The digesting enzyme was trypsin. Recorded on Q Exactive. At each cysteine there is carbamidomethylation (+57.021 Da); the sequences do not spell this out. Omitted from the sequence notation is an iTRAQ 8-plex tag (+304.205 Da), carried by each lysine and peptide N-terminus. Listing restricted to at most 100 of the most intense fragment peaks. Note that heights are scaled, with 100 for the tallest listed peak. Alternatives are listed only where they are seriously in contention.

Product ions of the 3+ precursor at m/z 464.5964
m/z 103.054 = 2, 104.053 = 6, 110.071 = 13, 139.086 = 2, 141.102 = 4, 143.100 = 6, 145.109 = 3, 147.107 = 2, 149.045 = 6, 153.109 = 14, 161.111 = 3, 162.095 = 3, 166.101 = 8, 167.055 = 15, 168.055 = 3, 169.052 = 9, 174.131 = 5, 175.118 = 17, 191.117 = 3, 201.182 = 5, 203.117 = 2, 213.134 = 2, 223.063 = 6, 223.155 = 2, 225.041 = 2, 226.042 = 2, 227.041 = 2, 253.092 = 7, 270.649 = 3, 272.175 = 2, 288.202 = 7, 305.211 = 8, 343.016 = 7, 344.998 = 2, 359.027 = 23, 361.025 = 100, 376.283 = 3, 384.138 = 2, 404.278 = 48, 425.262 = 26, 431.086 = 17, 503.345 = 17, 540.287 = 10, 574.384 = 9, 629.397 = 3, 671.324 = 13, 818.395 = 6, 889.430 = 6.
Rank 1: VVAFMDHIR (0.99)
Modifications: only the fixed ones; Formula: C56[13C]7H102N17[15N]O15S; Precursor mass error: -1.7 ppm; Cleavages seen: 8 of 8; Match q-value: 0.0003; Neutral mass: 1390.767 Da; Order not fixed by the main ion series: none
What each peak is:
175.118	y1
288.202	y2
425.262	y3
213.134	y3²⁺
540.287	y4
270.649	y4²⁺
671.324	y5
818.395	y6
889.430	y7
404.278	b1
503.345	b2
574.384	b3
376.283	a1
104.053	imm. M
110.071	imm. H
305.211	intact tag